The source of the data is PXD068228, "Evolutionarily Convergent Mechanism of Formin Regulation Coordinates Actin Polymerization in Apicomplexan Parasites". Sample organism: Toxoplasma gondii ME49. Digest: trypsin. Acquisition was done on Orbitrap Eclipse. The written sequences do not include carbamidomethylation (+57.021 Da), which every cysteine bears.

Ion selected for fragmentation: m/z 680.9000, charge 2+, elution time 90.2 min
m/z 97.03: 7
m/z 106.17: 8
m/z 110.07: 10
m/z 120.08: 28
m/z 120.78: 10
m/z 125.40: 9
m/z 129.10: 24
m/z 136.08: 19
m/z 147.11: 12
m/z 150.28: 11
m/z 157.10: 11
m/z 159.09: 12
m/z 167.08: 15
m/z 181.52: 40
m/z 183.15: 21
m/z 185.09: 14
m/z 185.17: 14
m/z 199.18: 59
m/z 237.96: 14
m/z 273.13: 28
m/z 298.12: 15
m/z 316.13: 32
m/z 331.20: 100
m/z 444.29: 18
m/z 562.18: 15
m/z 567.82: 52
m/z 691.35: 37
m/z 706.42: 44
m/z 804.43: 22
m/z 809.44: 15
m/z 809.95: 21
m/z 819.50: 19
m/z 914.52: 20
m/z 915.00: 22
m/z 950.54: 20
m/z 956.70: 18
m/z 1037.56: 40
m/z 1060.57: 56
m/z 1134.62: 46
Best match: LLPSMLYVIPSK (prob. 99%)
Elemental formula: C65H109N13O16S
Calculated monoisotopic mass: 1359.7836 Da
Explained intensity: 59%
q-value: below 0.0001
Species: Toxoplasma gondii
Observed mass: 1359.785 Da
Interpreted peaks: y1-H2O = 129.10 | Imm-Y = 136.08 | y1 = 147.11 | int(PS-CO) = 157.10 | int(PS-H2O) = 167.08 | int(PS) = 185.09 | a2 = 199.18 | int(PSM-H2O) = 298.12 | int(PSM) = 316.13 | y3 = 331.20 | y4 = 444.29 | y10^2 = 567.82 | int(PSMLYV) = 691.35 | y6 = 706.42 | y7 = 819.50 | y8 = 950.54 | y9 = 1037.56 | y10 = 1134.62